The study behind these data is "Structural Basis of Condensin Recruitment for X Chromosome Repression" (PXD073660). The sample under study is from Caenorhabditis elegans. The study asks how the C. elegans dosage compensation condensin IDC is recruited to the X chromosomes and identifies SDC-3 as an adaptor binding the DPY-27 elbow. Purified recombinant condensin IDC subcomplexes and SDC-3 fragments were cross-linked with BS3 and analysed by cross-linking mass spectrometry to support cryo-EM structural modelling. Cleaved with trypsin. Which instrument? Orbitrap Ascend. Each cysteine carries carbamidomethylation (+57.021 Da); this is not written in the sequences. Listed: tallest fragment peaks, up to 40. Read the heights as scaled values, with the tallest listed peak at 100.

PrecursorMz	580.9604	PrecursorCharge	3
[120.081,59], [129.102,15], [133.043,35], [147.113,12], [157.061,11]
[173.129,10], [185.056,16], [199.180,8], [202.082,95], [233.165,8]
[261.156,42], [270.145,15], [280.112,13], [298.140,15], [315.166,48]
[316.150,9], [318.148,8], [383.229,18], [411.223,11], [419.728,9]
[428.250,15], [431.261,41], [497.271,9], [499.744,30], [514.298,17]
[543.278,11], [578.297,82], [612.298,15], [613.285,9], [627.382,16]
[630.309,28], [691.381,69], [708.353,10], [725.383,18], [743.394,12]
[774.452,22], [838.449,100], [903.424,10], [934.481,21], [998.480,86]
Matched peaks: y7 = 838.449, b2 = 202.082, y8 = 998.480, y5 = 578.297, y6 = 691.381, Imm-F = 120.081, b3 = 315.166, y2 = 261.156, y4 = 431.261, Imm-C(cam) = 133.043, y8++ = 499.744, b6 = 630.309, y7-CH4SO = 774.452, y8-CH4SO = 934.481, b7-H2O = 725.383, y5-CH4SO = 514.298, y6-CH4SO = 627.382, b2-NH3 = 185.056, y1-H2O = 129.102, b6-H2O = 612.298, b3-NH3 = 298.140, b4 = 428.250, y1 = 147.113, b7 = 743.394, b5 = 543.278, b4-NH3 = 411.223, b8 = 903.424, y7++ = 419.728, int LDS = 316.150, b6-NH3 = 613.285, int IM[Oxidation]G = 318.148
Putative peptide: SNILDSICFIM[Oxidation]GINK
Assignment confidence: confident, 99%
Modified residues: oxidation on M11 | Molecular formula: C75H125N19O24S2 | Precursor mass error: +0.4 ppm | Bond coverage: 12 of 14 | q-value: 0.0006 | Source protein: Mitotic chromosome and X-chromosome-associated protein mix-1 (mix-1, Q09591) | Location: 39-53 | Species: Caenorhabditis elegans